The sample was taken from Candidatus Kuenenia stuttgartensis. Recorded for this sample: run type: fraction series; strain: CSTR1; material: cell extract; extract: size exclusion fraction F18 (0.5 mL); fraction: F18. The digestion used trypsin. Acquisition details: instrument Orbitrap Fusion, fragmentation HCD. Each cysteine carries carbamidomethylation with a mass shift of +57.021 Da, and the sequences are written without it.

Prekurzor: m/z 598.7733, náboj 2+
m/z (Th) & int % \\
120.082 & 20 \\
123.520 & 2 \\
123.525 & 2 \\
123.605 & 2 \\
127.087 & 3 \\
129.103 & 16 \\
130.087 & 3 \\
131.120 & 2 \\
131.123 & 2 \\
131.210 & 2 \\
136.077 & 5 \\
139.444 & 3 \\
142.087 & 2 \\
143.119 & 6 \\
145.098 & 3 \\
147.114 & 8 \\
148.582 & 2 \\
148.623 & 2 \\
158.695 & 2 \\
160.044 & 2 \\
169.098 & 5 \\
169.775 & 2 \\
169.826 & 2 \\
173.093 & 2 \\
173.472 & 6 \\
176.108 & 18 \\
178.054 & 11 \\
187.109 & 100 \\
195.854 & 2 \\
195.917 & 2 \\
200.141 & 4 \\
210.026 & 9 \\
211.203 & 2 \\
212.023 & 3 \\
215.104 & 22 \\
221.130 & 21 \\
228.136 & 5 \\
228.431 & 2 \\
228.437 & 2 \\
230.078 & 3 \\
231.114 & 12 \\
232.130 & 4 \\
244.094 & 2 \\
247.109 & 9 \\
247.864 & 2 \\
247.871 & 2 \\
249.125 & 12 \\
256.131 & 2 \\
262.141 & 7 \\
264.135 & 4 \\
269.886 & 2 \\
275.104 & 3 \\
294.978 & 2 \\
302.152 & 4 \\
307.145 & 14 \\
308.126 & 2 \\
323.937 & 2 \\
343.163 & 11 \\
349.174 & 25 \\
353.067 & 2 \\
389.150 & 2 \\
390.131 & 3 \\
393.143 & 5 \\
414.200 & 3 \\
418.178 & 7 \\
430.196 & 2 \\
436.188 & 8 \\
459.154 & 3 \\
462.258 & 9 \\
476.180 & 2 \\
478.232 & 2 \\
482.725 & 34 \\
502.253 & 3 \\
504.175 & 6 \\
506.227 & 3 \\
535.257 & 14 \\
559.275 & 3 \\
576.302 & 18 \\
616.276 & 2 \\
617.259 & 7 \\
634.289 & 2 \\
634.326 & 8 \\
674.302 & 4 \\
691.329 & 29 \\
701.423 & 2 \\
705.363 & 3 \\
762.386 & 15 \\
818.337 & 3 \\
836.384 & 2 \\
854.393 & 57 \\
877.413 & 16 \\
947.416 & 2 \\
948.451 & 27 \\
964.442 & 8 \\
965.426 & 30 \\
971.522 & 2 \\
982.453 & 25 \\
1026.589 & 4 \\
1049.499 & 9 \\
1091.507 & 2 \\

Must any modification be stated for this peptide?
The answer is no.

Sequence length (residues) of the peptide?
A total of 10 residues.

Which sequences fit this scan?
{"DVQYDNLSDK": "99%"}

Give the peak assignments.
187.109: a2
854.393: y7
482.725: y8-18^2
965.426: y8-17
691.329: y6
982.453: y8
349.174: y3
215.104: b2
576.302: y5
129.103: y1-18
343.163: b3
462.258: y4
147.114: y1
964.442: y8-18
262.141: y2
136.077: Imm-Y
228.136: internal-VQ
393.143: internal-YDN
200.141: internal-VQ-28
674.302: y6-17
230.078: internal-DN
559.275: y5-17
130.087: y1-17
506.227: b4
478.232: a4
836.384: y7-18
430.196: internal-DNLS
Looks chimeric with: FTADGAVVECK, charge 2, m/z 598.78; its peaks: b2 249.125, y2 307.145, y3 436.188, y4 535.257, y5 634.326, y6 705.363, y7 762.386, y8 877.413, y9 948.451, y10 1049.499